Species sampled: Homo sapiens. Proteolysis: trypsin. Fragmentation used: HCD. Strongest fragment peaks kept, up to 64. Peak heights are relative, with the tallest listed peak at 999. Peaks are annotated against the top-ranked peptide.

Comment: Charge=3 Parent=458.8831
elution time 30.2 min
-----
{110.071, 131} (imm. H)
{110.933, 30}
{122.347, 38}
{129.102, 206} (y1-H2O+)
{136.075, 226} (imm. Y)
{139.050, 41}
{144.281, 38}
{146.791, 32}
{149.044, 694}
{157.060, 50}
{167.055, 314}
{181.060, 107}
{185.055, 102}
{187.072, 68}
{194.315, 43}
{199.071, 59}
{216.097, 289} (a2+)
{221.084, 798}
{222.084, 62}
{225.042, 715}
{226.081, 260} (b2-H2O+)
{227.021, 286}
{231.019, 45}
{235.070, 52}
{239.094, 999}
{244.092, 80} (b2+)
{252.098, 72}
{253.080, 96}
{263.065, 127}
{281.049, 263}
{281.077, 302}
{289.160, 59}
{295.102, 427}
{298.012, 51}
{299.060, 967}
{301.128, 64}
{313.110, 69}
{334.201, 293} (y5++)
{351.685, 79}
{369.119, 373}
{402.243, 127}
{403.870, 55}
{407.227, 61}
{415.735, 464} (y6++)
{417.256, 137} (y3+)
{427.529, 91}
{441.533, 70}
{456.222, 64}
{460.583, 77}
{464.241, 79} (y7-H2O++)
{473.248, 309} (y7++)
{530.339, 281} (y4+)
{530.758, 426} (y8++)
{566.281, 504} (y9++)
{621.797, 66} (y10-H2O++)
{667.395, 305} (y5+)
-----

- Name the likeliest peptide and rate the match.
  NEADDYHLRNK - 99%

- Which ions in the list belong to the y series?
  y3, y4, y5, y6, y7, y8 and y9.